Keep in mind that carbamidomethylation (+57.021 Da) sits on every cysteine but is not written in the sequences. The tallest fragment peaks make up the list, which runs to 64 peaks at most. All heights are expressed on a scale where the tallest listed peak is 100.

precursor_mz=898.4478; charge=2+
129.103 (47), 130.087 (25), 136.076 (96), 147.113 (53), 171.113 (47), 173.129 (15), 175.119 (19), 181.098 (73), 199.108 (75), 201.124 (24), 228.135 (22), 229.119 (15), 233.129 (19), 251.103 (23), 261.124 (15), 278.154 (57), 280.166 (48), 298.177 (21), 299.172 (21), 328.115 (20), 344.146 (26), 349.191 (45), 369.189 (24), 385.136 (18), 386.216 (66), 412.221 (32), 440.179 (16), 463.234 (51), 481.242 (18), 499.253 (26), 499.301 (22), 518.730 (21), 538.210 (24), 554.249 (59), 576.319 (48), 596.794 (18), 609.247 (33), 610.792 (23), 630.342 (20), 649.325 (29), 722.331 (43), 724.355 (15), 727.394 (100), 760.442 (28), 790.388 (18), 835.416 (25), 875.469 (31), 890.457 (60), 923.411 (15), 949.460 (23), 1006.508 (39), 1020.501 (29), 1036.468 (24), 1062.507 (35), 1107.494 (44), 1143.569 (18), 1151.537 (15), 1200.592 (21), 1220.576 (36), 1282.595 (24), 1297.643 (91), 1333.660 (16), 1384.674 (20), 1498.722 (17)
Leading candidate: PTVNSPGHMDAILNAMK
Assignment confidence: secure, 99%
Modifications: none; Chemical formula: C76H126N22O24S2; Error: +3.0 ppm; Explained intensity: 63%; Backbone bonds with an ion: 15 of 16; Observed mass: 1794.881 Da; Residues the ladder does not order: P1-T2
Peak labels: 147.113 y1; 278.154 y2; 349.191 y3; 463.234 y4; 576.319 y5; 760.442 y7; 875.469 y8; 1006.508 y9; 1143.569 y10; 1200.592 y11; 1297.643 y12; 649.325 y12++; 1384.674 y13; 1498.722 y14; 199.108 b2; 298.177 b3; 412.221 b4; 499.253 b5; 790.388 b8; 518.730 b10++; 1107.494 b11; 554.249 b11++; 1220.576 b12; 610.792 b12++; 1333.660 b13; 724.355 b14++; 129.103 y1-H2O; 130.087 y1-NH3; 261.124 y2-NH3; 181.098 b2-H2O; 280.166 b3-H2O; 481.242 b5-H2O; 171.113 a2; 173.129 internal-TV-CO; 201.124 internal-TV; 228.135 internal-LN; 299.172 internal-LNA; 538.210 internal-PGHMD; 609.247 internal-PGHMDA

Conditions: Enzymatic digestion was performed using trypsin. The mass spectrometer used was Orbitrap Fusion Lumos, with HCD as the fragmentation method.